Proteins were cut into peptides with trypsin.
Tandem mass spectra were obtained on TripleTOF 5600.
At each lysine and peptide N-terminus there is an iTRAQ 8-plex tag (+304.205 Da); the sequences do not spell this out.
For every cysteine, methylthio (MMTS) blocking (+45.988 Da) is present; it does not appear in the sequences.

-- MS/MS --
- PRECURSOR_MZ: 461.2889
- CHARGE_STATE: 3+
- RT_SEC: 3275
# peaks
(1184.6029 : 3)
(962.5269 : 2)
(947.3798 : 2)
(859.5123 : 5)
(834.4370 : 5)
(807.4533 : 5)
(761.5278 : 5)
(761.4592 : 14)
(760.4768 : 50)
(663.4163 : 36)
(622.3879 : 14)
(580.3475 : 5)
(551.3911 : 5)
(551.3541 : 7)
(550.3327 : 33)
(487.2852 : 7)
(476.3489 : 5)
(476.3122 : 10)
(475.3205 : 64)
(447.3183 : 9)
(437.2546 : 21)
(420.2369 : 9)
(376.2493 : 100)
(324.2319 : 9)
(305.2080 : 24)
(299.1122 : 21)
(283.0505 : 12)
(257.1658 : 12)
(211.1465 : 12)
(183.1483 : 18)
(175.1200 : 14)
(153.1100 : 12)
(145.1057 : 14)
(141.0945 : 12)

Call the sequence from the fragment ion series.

Precursor m/z 461.2889 at 3+ works out to 1380.845 Da neutral mass.

y series from the C-terminal end, starting value H2O + H+ (19.018):
y1 175.1200: +156.1022 = R
y3 437.2546: +262.1346 = tentatively V + Y, order unknown
y4 550.3327: +113.0781 = L/I
y5 663.4163: +113.0836 = L/I
y6 760.4768: +97.0605 = P
Delta mass, final y ion to intact peptide (MH+): 621.38 = residues left unassigned

The b ions, taken from the N-terminus, build up from a proton (1.007):
b1 376.2493: +375.2420 = A with the terminal +304.21
b2 475.3205: +99.0712 = V
b3 622.3879: +147.0674 = F

Together the steps give AVFPLL[262.1346 Da]R, with each open stretch written as its mass. Each L may be isoleucine.

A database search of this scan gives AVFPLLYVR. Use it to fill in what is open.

262.1346: YV, 262.132 by calculation
Calculated mass 1380.844 Da; observed 1380.845 Da.

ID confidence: 99%
Interpreted peaks:
* 175.1200 = y1 +R
* 437.2546 = y3 +YV
* 550.3327 = y4 +L
* 663.4163 = y5 +L
* 760.4768 = y6 +P
* 376.2493 = b1 +A
* 475.3205 = b2 +V
* 622.3879 = b3 +F
* 257.1658 = y2-17
* 447.3183 = a2
* 183.1483 = int(PL-28)
* 211.1465 = int(PL)
* 324.2319 = int(PLL)